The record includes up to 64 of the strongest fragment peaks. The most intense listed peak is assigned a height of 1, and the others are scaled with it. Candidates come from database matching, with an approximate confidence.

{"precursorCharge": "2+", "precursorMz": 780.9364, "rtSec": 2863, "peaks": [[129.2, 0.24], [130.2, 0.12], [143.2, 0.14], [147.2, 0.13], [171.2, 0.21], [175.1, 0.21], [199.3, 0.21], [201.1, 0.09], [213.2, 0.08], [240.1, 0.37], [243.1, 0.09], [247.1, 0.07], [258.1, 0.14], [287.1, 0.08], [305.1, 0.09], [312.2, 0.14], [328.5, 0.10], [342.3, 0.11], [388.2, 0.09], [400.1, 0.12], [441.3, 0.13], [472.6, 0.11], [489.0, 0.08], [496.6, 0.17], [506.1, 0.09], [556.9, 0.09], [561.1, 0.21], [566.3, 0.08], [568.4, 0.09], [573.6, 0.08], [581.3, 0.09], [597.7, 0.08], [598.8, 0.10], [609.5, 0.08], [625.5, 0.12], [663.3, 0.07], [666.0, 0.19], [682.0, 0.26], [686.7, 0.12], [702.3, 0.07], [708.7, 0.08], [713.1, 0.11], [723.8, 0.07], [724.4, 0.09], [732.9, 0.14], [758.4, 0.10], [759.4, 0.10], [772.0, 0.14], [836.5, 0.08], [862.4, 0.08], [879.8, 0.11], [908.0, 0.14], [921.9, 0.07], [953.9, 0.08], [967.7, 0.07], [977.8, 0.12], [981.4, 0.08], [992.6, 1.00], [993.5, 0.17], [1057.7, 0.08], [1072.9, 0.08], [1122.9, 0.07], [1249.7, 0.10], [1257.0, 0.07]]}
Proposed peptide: VVIEKPFGSDLASAK, 99%
Modifications: none
Formula: C71H117N17O22
Theoretical neutral mass: 1559.8559 Da
Explained intensity: 41%
Bond coverage: 6 of 14
Protein: Glucose-6-phosphate 1-dehydrogenase (zwf, B7KNZ6)
Location: 160-174
Residues the ladder does not order: P6-A12, S13-A14
Matched peaks: 992.6 -> y10, 682.0 -> y13++, 129.2 -> y1-H2O, 199.3 -> b2, 561.1 -> y11++, 171.2 -> a2, 993.5 -> y10 isotope, 772.0 -> p-H2O++, 312.2 -> b3, 441.3 -> b4, 147.2 -> y1, 625.5 -> y12++, 1249.7 -> y12, 305.1 -> y3, 201.1 -> y2-NH3, 287.1 -> y3-H2O, 1257.0 -> b12

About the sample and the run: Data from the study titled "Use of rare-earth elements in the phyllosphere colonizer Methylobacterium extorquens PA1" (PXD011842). The sample comes from Methylorubrum extorquens PA1. The digest was prepared with trypsin. Acquired on Orbitrap Fusion with HCD. Fragment tolerance: 0.5 m/z.